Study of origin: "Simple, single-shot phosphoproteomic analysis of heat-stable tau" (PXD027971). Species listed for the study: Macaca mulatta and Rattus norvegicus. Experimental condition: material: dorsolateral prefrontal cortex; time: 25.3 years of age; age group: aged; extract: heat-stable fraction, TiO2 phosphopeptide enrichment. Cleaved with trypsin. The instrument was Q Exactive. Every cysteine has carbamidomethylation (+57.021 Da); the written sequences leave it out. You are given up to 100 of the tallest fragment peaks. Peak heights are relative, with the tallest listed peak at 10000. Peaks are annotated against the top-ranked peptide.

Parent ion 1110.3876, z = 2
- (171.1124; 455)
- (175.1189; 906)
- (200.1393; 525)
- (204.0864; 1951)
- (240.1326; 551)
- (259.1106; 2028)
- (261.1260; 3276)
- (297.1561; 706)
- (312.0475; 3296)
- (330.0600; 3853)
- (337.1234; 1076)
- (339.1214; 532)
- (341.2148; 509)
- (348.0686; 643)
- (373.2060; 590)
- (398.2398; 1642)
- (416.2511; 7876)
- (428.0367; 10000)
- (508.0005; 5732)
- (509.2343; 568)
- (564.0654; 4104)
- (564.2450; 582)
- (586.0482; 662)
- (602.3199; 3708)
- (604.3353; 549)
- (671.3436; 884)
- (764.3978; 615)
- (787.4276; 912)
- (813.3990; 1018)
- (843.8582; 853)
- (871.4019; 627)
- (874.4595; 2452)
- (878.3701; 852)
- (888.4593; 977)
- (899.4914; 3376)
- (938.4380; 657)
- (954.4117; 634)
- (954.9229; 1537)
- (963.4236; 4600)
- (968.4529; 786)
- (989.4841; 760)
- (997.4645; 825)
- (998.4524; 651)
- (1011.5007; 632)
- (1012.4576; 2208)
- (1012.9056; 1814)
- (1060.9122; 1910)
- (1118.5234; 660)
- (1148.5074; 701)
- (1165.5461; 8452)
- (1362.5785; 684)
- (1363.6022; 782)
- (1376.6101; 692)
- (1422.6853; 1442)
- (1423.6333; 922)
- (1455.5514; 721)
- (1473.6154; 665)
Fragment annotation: 416.2511: y4, 602.3199: y6, 874.4595: y9, 398.2398: y4-18, 787.4276: y8, 989.4841: y10, 297.1561: b4-98, 1362.5785: y13, 1473.6154: y14-18, 1118.5234: y11, 240.1326: b3-98, 200.1393: y2-18, 171.1124: b2
Interpretation: GLS[Phospho]GS[Phospho]S[Phospho]EDEEDSGKGEPTAK
Confidence: strong
Mods: phosphorylation on S3, phosphorylation on S5 and phosphorylation on S6 | Molecular formula: C78H129N22O47P3 | Precursor mass error: +0.6 ppm | Intensity explained: 21%